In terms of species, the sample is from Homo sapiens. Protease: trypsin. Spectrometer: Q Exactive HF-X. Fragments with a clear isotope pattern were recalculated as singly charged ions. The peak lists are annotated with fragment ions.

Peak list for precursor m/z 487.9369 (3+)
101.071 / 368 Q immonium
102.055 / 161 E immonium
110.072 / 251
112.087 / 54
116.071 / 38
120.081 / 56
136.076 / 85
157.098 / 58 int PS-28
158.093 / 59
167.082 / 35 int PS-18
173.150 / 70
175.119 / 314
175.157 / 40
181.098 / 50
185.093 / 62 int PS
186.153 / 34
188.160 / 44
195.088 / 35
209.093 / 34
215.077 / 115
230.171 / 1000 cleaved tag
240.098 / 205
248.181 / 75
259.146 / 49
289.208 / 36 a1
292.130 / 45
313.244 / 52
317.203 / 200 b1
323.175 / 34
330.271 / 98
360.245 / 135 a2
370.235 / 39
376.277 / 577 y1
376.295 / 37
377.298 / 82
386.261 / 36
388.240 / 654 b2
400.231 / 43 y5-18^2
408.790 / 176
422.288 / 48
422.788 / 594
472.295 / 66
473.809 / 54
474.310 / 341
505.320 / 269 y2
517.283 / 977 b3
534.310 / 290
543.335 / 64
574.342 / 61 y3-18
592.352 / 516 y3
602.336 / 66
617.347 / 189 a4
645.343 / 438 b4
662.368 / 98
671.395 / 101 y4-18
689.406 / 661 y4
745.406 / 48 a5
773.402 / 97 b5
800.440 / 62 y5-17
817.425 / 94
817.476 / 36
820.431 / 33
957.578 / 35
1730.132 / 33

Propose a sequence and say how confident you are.
(+229.16)-SAEQQPSEK(+229.16)
P(correct): 99%